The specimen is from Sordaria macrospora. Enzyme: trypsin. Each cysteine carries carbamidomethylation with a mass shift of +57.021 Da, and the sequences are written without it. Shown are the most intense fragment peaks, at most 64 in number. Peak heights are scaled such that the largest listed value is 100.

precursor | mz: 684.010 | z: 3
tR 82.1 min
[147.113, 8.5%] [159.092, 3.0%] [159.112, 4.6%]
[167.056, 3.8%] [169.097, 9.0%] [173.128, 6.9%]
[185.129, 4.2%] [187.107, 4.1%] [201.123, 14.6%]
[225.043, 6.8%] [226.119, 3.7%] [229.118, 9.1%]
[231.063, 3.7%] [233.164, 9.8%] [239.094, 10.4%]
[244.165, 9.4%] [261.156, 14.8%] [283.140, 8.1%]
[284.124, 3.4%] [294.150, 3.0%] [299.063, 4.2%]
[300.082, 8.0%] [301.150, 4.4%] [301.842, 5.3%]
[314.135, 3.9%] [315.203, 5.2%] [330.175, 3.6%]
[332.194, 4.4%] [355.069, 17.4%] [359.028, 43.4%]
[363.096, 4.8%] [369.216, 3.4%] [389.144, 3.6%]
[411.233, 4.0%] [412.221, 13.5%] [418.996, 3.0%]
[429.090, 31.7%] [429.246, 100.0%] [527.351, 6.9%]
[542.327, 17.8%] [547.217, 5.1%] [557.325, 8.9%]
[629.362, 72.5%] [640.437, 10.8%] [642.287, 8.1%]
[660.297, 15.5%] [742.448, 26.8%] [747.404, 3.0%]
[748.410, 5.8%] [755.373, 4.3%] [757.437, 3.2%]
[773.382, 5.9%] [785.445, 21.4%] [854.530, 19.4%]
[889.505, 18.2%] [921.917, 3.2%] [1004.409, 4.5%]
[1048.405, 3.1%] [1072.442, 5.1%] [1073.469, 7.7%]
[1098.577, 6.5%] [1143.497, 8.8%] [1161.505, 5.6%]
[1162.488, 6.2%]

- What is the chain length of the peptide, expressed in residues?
  Length: 19 residues.

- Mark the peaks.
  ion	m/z
y1	147.113
y2	261.156
y3	332.194
y4	429.246
y5	542.327
y6	629.362
y7	742.448
y8	889.505
b2	185.129
b5	547.217
b6	660.297
b7	773.382
b11	1161.505
y4-H2O	411.233
y4-NH3	412.221
b6-H2O	642.287
b7-H2O	755.373
b10-H2O	1072.442
b11-H2O	1143.497
a3	244.165
int(PA)	169.097
int(LS-CO)	173.128
int(LS)	201.123
int(DD)	231.063
int(PAN)	283.140
int(SCD)	363.096

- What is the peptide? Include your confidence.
  LASCDLIDDSAFLSLPANK (0.99)
Probably mixed in: DLTKVEVPTDVDVILVAPK, 3+, precursor 684.39. Ions: b2 229.118, y3 315.203, y5 527.351, b5 557.325, y6 640.437, b7 785.445, y8 854.530